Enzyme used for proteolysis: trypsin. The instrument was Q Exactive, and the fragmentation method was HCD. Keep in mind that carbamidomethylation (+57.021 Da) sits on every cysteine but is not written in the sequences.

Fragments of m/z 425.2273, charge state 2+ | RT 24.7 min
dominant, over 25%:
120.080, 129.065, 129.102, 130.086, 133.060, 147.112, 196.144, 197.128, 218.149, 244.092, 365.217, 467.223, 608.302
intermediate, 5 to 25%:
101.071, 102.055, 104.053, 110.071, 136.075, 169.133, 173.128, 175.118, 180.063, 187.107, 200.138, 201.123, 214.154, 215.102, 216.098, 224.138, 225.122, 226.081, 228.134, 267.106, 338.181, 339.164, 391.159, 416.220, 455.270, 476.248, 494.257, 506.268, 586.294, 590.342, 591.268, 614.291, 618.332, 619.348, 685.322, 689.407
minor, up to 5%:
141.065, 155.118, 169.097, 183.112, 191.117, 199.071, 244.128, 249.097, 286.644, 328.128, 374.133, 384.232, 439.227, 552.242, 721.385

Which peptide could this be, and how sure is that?
QINEFAK
Probability correct: 99%

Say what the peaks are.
{"a1": 101.071, "E immonium": 102.055, "F immonium": 120.080, "y1-H2O": 129.102, "y1-NH3": 130.086, "y1": 147.112, "y2-H2O": 200.138, "y2-NH3": 201.123, "a2": 214.154, "NE-CO internal": 216.098, "y2": 218.149, "b2-H2O": 224.138, "b2-NH3": 225.122, "NE-H2O internal": 226.081, "IN internal": 228.134, "NE internal": 244.092, "b3-H2O": 338.181, "b3-NH3": 339.164, "y3": 365.217, "NEF internal": 391.159, "parent-H2O²⁺": 416.220, "b4-H2O": 467.223, "y4-H2O": 476.248, "y4": 494.257, "y5": 608.302, "b5-H2O": 614.291, "b6-H2O": 685.322, "y6": 721.385}

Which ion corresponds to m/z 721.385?
The identity of the m/z 721.385 peak is y6: the last 6 residues (INEFAK), charge 1+.

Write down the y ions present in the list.
y1, y2, y3, y4, y5 and y6.

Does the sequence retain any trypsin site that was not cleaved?
No site was missed.